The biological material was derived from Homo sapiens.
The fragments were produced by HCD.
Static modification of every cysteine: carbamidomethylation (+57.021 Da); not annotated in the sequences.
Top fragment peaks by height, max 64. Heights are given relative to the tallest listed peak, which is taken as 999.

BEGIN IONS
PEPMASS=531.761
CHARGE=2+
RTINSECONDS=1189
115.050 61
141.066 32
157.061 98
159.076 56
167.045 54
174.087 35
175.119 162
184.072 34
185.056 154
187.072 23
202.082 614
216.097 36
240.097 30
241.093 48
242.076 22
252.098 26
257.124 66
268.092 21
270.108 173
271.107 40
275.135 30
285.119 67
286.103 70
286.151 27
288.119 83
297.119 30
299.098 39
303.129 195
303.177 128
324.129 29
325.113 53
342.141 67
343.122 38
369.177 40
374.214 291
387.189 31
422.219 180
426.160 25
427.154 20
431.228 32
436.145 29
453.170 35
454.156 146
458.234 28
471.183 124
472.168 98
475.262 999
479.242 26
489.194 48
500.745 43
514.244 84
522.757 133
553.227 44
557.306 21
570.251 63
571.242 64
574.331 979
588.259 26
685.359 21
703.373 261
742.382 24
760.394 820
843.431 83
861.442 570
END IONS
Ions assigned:
- 175.119: y1+
- 303.177: y2+
- 374.214: y3+
- 475.262: y4+
- 574.331: y5+
- 703.373: y6+
- 760.394: y7+
- 861.442: y8+
- 431.228: y8++
- 202.082: b2+
- 303.129: b3+
- 489.194: b5+
- 588.259: b6+
- 286.151: y2-NH3+
- 458.234: y4-NH3+
- 557.306: y5-NH3+
- 685.359: y6-H2O+
- 742.382: y7-H2O+
- 843.431: y8-H2O+
- 422.219: y8-H2O++
- 479.242: y9-H2O++
- 184.072: b2-H2O+
- 185.056: b2-NH3+
- 285.119: b3-H2O+
- 286.103: b3-NH3+
- 342.141: b4-H2O+
- 343.122: b4-NH3+
- 471.183: b5-H2O+
- 472.168: b5-NH3+
- 570.251: b6-H2O+
- 174.087: a2+
- 275.135: a3+
- 522.757: precursor-H2O++
- 141.066: internal TG-H2O
- 159.076: internal TG
- 187.072: internal GE
- 216.097: internal NT
- 270.108: internal TGE-H2O
- 288.119: internal TGE
- 387.189: internal TGEV
Best candidate: SNTGEVTAQR
ID confidence: very strong, 99%
Modifications: none
Molecular formula: C41H71N15O18
Calculated mass: 1061.5102 Da
Matched intensity: 86%
Backbone bonds with an ion: 8 of 9
Taxon: Homo sapiens
Measured neutral mass: 1061.507 Da
Order not fixed by the main ion series: S1-N2